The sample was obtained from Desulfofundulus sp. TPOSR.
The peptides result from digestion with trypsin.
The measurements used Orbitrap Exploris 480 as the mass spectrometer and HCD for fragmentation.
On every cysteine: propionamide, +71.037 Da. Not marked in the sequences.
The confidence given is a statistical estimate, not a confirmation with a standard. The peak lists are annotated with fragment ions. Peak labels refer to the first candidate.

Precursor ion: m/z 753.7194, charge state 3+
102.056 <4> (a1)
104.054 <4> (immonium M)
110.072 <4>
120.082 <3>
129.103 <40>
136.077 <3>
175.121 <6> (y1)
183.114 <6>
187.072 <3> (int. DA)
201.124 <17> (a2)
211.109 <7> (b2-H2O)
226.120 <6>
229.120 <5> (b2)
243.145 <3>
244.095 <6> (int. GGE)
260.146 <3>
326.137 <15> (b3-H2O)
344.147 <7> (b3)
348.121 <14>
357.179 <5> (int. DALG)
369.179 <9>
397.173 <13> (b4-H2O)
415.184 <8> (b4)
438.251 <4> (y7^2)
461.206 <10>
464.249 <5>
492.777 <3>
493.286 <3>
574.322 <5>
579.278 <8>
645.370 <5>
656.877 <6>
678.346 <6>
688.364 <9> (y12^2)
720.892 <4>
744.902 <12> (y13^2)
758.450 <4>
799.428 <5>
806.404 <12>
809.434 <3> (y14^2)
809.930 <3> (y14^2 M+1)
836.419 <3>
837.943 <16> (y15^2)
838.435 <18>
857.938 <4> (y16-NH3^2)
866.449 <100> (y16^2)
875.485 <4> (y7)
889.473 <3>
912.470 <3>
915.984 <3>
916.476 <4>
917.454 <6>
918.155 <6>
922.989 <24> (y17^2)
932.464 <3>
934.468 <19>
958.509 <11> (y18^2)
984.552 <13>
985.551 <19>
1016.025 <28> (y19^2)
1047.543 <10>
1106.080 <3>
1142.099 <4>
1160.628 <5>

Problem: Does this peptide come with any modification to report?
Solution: No.

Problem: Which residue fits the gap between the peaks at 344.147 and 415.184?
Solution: For a gap of 71.037, the match is alanine (A), with residue mass 71.037.

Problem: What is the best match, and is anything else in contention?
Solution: EVDALGGEIGLNTDRTAIQMR
Estimated confidence: 99%

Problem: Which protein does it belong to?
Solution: tRNA uridine 5-carboxymethylaminomethyl modification enzyme MnmG (mnmG, A0A1M6D2K8, Desulfofundulus thermosubterraneus), residues 63 to 83.

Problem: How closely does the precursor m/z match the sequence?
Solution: m/z calculated: 753.7181. Resulting error: +1.7 ppm.